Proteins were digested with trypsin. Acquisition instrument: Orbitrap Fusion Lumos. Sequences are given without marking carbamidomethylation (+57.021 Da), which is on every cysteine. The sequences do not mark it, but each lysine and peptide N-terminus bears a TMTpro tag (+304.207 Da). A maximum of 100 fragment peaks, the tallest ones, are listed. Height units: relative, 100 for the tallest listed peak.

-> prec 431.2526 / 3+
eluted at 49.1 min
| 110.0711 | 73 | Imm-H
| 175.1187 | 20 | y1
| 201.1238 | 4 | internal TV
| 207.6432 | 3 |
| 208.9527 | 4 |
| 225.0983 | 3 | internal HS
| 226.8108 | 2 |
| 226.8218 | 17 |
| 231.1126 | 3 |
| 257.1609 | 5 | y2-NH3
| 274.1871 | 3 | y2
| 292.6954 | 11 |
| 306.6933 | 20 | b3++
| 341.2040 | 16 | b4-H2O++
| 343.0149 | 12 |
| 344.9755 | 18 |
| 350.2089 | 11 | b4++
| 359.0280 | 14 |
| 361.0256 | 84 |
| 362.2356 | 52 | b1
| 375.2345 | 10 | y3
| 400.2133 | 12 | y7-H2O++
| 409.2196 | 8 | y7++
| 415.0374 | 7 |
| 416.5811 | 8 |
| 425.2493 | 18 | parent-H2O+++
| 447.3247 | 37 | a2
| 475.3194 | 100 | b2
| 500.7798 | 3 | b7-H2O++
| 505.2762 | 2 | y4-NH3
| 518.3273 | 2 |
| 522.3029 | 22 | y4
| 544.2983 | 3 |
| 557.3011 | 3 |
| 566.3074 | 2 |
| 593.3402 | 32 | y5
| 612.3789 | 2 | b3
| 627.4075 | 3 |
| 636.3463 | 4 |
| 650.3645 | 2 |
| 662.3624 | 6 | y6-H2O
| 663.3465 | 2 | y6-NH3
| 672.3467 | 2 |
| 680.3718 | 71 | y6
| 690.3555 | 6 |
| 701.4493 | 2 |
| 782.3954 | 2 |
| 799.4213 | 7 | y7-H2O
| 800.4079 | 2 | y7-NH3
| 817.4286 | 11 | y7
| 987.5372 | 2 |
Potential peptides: {"GLHSAFTVR": "99%"}
Calculated mass: 1290.7369 Da | Mass error: -0.7 ppm | Explained intensity: 72% | Observed mass: 1290.736 Da